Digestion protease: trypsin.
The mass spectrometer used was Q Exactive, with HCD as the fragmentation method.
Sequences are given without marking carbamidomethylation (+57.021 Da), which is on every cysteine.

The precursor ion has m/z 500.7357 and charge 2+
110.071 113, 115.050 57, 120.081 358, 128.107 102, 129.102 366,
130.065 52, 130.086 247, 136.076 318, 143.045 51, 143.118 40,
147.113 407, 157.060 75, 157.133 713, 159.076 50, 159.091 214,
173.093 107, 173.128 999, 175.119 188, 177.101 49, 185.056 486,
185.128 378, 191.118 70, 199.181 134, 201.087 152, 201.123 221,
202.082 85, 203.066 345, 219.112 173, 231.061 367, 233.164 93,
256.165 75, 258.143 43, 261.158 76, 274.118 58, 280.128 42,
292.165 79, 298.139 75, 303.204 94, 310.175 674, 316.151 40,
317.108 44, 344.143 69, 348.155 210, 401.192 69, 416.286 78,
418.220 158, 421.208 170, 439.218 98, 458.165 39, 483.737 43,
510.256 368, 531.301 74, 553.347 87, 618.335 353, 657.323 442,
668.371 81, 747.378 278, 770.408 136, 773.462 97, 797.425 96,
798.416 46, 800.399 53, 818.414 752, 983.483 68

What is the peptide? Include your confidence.
DDLFAEYK
ID confidence: firm

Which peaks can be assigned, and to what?
120.081	Imm-F
129.102	y1-H2O
130.086	y1-NH3
136.076	Imm-Y
147.113	y1
203.066	a2
231.061	b2
292.165	y2-H2O
310.175	y2
316.151	a3
344.143	b3
348.155	internal-FAE
421.208	y3-H2O
439.218	y3
510.256	y4
657.323	y5
770.408	y6

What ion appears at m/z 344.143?
m/z 344.143 is labelled b3, which refers to the first 3 residues (DDL), charge 1+.

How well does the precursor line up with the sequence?
The mass error is +1.9 ppm, as the calculated m/z is 500.7347.

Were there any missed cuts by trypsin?
No missed sites.

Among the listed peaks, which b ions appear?
b2 and b3.